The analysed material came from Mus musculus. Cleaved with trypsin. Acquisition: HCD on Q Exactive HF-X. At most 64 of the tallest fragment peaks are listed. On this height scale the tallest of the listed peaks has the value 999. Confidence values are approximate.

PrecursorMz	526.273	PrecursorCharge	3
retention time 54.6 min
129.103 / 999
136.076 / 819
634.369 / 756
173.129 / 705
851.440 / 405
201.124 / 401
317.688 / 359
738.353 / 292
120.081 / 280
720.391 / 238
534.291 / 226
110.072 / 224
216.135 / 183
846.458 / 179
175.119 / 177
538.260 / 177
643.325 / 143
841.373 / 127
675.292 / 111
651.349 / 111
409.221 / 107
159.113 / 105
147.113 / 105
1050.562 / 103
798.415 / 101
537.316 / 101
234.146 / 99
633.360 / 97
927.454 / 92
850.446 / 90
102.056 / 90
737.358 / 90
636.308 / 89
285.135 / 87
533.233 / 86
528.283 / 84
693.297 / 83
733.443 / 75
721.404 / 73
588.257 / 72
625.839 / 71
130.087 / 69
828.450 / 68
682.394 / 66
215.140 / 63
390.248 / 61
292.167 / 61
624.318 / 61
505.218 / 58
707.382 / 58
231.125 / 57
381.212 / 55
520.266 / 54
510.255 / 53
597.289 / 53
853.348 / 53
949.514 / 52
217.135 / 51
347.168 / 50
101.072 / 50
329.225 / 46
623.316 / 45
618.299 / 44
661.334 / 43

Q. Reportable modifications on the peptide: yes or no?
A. Modifications to report: none.

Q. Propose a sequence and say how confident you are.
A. YKTEKEFLEYAR
Confidence: 0.99
Competing matches: none found

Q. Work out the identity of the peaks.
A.
mz,ion
175.12,y1
409.22,y3
538.26,y4
651.35,y5
798.42,y6
927.45,y7
528.28,y8++
643.33,y10++
707.38,y11++
292.17,b2
520.27,p-H2O+++
102.06,immonium E
120.08,immonium F
136.08,immonium Y
Apparently also in the isolation window: SKITVTSEVPFSKR (3+), giving b2 216.14, y3 390.25, y4 537.32, y5 634.37, y6 733.44, b8 846.46, y8 949.51, y9 1050.56